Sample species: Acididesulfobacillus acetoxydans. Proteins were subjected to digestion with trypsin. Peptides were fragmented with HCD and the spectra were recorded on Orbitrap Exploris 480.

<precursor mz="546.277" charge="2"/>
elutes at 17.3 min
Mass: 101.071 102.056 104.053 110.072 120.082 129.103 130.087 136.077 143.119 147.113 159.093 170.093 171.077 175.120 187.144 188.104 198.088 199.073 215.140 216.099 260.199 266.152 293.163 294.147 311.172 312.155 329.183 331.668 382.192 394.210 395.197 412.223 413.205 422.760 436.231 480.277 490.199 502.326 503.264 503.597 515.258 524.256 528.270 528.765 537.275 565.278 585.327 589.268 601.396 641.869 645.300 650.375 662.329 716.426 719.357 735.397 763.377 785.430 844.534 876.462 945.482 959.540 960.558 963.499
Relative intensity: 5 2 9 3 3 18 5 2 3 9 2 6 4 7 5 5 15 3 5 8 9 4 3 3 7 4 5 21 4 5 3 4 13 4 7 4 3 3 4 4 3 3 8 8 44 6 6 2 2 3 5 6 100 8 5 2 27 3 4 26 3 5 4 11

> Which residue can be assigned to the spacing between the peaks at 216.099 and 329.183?
Spacing 113.084 -> leucine or isoleucine (L/I), residue mass 113.084.

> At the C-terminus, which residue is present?
Arginine, i.e. R.

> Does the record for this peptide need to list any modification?
No modifications to list.

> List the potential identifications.
QSLTPENFR 90%

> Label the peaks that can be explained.
175.120  y(1) +R
436.231  y(3) +NF
565.278  y(4) +E
662.329  y(5) +P
331.668  y(5)++
763.377  y(6) +T
382.192  y(6)++
876.462  y(7) +L
963.499  y(8) +S
216.099  b(2) +QS
329.183  b(3) +L
645.300  y(5)-NH3
945.482  y(8)-H2O
198.088  b(2)-H2O
199.073  b(2)-NH3
311.172  b(3)-H2O
312.155  b(3)-NH3
412.223  b(4)-H2O
413.205  b(4)-NH3
101.071  a(1)
188.104  a(2)
537.275  prec-H2O++
187.144  int(LT-CO)
215.140  int(LT)
102.056  Imm-E
120.082  Imm-F
Looks chimeric with: MDKDVLELK, charge 2, m/z 545.80; its peaks: y(1) 147.113, y(2) 260.199, b(4) 490.199, y(4) 502.326, b(5) 589.268, y(5) 601.396, y(6) 716.426, y(8) 959.540